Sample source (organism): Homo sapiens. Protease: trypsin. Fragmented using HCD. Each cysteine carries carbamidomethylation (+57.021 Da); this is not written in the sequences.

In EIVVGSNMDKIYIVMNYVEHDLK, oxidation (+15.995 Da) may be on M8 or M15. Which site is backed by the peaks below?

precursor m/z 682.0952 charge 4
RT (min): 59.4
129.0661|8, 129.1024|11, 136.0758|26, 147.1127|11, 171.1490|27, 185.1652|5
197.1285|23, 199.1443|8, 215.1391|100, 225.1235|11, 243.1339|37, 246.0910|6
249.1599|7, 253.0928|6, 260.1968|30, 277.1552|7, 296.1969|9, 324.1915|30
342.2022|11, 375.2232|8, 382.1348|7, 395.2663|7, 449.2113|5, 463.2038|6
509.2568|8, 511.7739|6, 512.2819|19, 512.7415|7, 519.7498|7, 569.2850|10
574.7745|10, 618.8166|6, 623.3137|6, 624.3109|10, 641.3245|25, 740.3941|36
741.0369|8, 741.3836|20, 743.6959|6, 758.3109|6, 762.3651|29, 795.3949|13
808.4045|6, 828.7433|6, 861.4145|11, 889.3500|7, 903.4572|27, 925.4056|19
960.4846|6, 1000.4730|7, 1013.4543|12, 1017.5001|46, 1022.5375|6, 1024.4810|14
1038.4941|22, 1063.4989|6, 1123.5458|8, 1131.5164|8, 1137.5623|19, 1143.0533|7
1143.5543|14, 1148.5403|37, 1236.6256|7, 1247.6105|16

Take y9^2 at 574.7745, y9 at 1148.5403 and y10 at 1247.6105: this evidence fits M8 and not M15. EIVVGSNM(ox)DKIYIVMNYVEHDLK, modified at M8.

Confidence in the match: secure
Assigned peaks:
215.1391: a2
1017.5001: y8
1148.5403: y9
243.1339: b2
740.3941: y6
260.1968: y2
324.1915: b3-H2O
762.3651: y19^3
903.4572: y7
171.1490: internal VV-CO
136.0758: Imm-Y
641.3245: y5
512.2819: y4
1247.6105: y10
1143.5543: y19^2 M+1
795.3949: y20^3
342.2022: b3
147.1127: y1
225.1235: b2-H2O
129.1024: y1-H2O
574.7745: y9^2
624.3109: y10^2
375.2232: y3
1131.5164: y9-NH3
199.1443: internal VV
509.2568: y8^2
249.1599: internal IY-CO
1000.4730: y8-NH3
1143.0533: y19^2
382.1348: internal EHD
277.1552: internal IY
246.0910: internal MN
623.3137: y5-H2O
253.0928: internal HD